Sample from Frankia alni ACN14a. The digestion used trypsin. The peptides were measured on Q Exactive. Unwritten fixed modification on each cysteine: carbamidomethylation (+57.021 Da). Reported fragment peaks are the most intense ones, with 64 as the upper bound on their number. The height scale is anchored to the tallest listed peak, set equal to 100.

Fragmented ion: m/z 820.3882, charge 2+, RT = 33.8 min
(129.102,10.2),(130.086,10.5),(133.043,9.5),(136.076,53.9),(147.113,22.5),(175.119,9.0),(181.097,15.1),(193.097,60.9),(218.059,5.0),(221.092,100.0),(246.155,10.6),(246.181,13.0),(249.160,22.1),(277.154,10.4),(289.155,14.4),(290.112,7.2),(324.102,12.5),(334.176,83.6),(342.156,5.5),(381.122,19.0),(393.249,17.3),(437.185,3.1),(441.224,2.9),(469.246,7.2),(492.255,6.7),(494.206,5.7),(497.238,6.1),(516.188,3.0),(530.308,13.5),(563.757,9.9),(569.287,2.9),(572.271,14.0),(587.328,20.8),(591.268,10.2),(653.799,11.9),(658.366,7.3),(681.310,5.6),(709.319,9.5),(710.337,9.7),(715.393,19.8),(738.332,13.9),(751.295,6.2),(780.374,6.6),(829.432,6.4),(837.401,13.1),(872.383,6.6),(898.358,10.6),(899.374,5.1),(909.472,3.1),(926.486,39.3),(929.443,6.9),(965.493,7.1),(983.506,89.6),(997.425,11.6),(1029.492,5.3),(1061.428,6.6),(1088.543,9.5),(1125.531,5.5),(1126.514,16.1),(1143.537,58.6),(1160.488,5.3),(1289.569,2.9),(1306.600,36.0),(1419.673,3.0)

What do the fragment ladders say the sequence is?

The precursor ion at m/z 820.3882 carries charge 2+, so its neutral mass is 1638.762 Da.

y ladder (C-terminus first), start = water + proton (19.018):
y1 147.113: +128.095 = K
y2 246.181: +99.068 = V
y3 393.249: +147.068 = F
y4 530.308: +137.059 = H
y5 587.328: +57.020 = G
y6 658.366: +71.038 = A
y7 715.393: +57.027 = G
y8 829.432: +114.039 = N
y9 926.486: +97.054 = P
y10 983.506: +57.020 = G
y11 1143.537: +160.031 = C(+57.02)
y12 1306.600: +163.063 = Y
y13 1419.673: +113.073 = L/I
From the last y ion up to MH+: 220.10 = a gap, perhaps G + Y

b series, N-terminal residue first, counted from a proton (1.007):
b2 221.092: +220.085 = a gap, perhaps G + Y
b3 334.176: +113.084 = L/I
b4 497.238: +163.062 = Y

What the steps support is [220.085 Da]LYCGPNGAGHFVK; they leave the rest open. Each L may be isoleucine.

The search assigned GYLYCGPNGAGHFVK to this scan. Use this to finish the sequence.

220.085: GY, 220.085 by calculation
The peptide's calculated mass is 1638.761 Da.

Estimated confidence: high
Peak assignments:
221.092  b(2)
983.506  y(10)
334.176  b(3)
193.097  a(2)
1143.537  y(11)
136.076  imm(Y)
926.486  y(9)
1306.600  y(12)
147.113  y(1)
249.160  YL-28 internal
587.328  y(5)
715.393  y(7)
381.122  YCG internal
393.249  y(3)
1126.514  y(11)-17
572.271  y(11)^2
738.332  b(14)-18^2
530.308  y(4)
246.181  y(2)
324.102  YC internal
653.799  y(12)^2
130.086  y(1)-17
277.154  YL internal
129.102  y(1)-18
563.757  y(11)-17^2
133.043  imm(C(cam))
658.366  y(6)
469.246  a(4)
492.255  y(10)^2
829.432  y(8)
497.238  b(4)
494.206  LYCG internal
342.156  GHF internal
218.059  CG internal
437.185  LYC internal
1419.673  y(13)
441.224  GHFV internal
1289.569  y(12)-17